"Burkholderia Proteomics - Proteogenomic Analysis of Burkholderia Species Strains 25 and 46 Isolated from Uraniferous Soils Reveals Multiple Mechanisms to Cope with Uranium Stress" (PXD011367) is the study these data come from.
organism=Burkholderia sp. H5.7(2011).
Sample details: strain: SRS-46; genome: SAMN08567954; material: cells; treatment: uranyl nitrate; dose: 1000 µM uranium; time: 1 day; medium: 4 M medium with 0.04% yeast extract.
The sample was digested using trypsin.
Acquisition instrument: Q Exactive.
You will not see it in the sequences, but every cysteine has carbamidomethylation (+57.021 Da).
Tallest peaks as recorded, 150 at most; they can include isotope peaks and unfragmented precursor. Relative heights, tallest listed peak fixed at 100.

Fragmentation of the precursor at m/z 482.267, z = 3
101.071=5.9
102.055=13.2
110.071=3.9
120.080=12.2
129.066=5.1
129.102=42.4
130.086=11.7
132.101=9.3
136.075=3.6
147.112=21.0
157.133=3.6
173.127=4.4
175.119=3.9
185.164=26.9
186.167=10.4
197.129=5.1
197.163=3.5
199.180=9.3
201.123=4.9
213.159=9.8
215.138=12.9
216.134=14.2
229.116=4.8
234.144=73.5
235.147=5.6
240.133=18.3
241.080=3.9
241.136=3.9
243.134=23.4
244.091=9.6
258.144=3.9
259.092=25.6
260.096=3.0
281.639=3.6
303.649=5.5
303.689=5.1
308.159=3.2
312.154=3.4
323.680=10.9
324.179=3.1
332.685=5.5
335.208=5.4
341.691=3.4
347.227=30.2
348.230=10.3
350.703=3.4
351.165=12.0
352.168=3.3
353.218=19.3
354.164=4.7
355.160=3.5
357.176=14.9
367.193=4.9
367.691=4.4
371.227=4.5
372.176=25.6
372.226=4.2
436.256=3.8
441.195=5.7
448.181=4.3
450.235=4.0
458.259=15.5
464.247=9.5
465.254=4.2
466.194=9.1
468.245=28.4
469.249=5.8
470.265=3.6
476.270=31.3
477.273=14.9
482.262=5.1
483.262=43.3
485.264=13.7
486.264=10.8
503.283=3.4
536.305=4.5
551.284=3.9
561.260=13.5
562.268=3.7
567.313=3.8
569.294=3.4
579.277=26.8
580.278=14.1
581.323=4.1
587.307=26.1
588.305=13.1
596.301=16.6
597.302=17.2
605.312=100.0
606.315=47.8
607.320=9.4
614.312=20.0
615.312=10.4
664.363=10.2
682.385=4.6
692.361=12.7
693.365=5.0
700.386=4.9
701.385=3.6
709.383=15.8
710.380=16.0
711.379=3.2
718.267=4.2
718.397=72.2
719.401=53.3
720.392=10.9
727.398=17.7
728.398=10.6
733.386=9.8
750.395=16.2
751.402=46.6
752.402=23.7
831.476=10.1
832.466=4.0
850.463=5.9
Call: EKIDQLLEELSK (prob. 99%)
Calculated monoisotopic mass: 1443.7821 Da | Explained intensity: 63% | Bonds covered: 9 of 11 | Order taken from the database: E1-K2, D4-Q5
Ions assigned:
Q immonium 101.071
a1 102.055
y1-H2O 129.102
y1-NH3 130.086
y1 147.112
internal-LS-CO 173.127
internal-LS 201.123
internal-LE-CO 215.138
y2-H2O 216.134
internal-ID 229.116
y2 234.144
y2 M+1 235.147
b2-H2O 240.133
internal-EE-H2O 241.080
b2-H2O M+1 241.136
internal-LE 243.134
internal-DQ 244.091
b2 258.144
internal-EE 259.092
internal-EE M+1 260.096
y3 347.227
y3 M+1 348.230
b3-H2O 353.218
internal-LEE-H2O 354.164
internal-IDQ 357.176
b3 371.227
internal-LEE 372.176
y4-H2O 458.259
b4-H2O 468.245
b4-H2O M+1 469.249
y4 476.270
y4 M+1 477.273
b8 2+ 485.264
y5-H2O 587.307
y5-H2O M+1 588.305
b5-H2O 596.301
y5 605.312
y5 M+1 606.315
y5 M+2 607.320
b5 614.312
b5 M+1 615.312
y6-H2O 700.386
y6-H2O M+1 701.385
b6-H2O 709.383
y6 718.397
y6 M+1 719.401
b6 727.398
b6 M+1 728.398
y7 831.476